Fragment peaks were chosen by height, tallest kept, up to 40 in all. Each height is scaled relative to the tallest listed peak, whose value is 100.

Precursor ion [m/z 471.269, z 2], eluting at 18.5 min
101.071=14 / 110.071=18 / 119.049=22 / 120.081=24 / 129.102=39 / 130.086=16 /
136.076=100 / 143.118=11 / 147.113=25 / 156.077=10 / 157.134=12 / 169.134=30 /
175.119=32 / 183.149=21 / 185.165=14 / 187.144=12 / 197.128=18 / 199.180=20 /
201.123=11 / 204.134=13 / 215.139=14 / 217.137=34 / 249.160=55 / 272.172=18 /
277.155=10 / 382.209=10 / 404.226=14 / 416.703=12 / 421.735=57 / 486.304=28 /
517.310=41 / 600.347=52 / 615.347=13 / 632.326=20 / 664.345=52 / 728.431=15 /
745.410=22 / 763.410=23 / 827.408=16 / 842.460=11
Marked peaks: 147.11 y1, 204.13 y2, 632.33 y6, 745.41 y7, 842.46 y8, 421.74 y8++, 197.13 b2, 129.10 y1-H2O, 130.09 y1-NH3, 169.13 a2
Assignment: VPLEEVAGK
Estimated confidence: 0.99
Alternative assignments: none close
Modified residues: none
Formula: C42H72N10O14
Calculated mass: 940.5229 Da
Share of listed intensity explained: 25%
Bond coverage: 5 of 8
Observed mass: 940.523 Da
Order taken from the database: E4-A7

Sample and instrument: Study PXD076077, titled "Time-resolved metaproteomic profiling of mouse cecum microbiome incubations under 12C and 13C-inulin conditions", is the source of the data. Peptides were produced with trypsin as the protease. Fragmentation: HCD; instrument: Orbitrap Fusion.